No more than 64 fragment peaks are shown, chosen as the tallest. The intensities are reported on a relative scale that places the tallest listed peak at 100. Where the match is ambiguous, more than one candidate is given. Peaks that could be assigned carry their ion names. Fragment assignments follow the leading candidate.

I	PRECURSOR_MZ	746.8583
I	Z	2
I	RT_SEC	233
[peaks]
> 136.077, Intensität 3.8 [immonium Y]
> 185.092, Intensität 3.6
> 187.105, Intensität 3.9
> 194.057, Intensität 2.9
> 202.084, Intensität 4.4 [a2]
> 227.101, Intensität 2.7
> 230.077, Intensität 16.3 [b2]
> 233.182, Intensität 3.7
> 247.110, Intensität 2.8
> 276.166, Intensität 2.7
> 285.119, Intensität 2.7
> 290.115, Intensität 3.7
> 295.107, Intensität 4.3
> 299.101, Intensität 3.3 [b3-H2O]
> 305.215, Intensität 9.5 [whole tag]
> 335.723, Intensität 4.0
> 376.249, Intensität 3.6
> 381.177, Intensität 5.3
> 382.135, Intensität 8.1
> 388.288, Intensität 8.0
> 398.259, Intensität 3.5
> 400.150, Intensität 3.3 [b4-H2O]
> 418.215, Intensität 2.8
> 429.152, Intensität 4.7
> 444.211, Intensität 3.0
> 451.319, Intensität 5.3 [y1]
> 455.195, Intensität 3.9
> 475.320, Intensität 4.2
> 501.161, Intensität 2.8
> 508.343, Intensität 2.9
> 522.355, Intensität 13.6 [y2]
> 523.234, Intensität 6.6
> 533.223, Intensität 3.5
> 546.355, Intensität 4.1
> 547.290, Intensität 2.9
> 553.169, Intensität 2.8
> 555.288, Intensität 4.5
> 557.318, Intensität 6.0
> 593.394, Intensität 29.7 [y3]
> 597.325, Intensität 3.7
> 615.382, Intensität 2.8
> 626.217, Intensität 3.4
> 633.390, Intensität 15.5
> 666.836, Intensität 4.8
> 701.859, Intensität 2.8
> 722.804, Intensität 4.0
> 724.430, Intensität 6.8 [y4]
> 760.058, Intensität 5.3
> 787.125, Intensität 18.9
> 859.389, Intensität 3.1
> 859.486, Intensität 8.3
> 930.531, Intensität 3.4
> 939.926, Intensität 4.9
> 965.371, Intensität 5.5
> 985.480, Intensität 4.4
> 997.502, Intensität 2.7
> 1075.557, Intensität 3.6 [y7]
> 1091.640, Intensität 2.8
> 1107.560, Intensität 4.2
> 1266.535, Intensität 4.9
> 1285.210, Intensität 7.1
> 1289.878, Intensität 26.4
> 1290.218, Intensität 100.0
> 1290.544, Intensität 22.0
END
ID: DNSTMGYMAAK[TMTpro] - 0.99
Calculated monoisotopic mass: 1491.7022 Da | Share of listed intensity explained: 21% | Bonds covered: 6 of 10 | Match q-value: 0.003 | Measured neutral mass: 1491.702 Da | Order taken from the database: D1-N2, S3-T4, M5-Y7

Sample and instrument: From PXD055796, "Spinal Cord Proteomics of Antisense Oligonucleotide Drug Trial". Sample source (organism): Homo sapiens. The sample: run type: fraction series; material: spinal cord tissue; extract: high-pH reversed-phase peptide fraction; fraction: 56. Enzyme: trypsin. Note that the data were acquired on Orbitrap Astral with HCD fragmentation.